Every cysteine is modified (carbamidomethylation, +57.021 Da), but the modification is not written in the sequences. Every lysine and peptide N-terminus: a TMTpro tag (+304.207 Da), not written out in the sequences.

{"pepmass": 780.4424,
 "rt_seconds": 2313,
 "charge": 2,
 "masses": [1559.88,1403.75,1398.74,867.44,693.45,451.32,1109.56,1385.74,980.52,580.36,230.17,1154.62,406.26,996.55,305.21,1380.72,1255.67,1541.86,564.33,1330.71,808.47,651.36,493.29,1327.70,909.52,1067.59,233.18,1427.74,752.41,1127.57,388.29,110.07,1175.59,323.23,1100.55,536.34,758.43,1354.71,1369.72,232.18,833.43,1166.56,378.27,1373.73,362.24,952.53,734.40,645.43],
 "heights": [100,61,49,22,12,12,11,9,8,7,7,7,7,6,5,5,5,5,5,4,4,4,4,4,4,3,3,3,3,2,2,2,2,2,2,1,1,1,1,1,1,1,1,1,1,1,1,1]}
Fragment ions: 305.21 (cleaved tag) | 378.27 (a1) | 406.26 (b1) | 451.32 (y1) | 493.29 (b2) | 536.34 (a3) | 564.33 (b3) | 580.36 (y2) | 651.36 (b4) | 693.45 (y3) | 734.40 (b5-18) | 752.41 (b5) | 808.47 (y4) | 867.44 (b6) | 909.52 (y5) | 952.53 (a7) | 980.52 (b7) | 996.55 (y6) | 1067.59 (y7) | 1109.56 (b8) | 1154.62 (y8) | 1559.88 (precursor)
Top candidate: TSASTDIEK [near certain, 99%]
Modifications: only the fixed ones; Bond coverage: 8 of 8; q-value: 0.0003; Organism: Rattus norvegicus; Measured neutral mass: 1558.870 Da; Residues whose order the peaks leave open: none

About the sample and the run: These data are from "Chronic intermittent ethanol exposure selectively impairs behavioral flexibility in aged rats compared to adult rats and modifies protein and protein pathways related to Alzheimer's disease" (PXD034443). The specimen is from Rattus norvegicus. Sample details: material: hippocampus; time: young adult (8 weeks old at start); tmt mix: ethanol gavage and water gavage rats; fraction: 19. For digestion, trypsin was used. The data come from Q Exactive HF.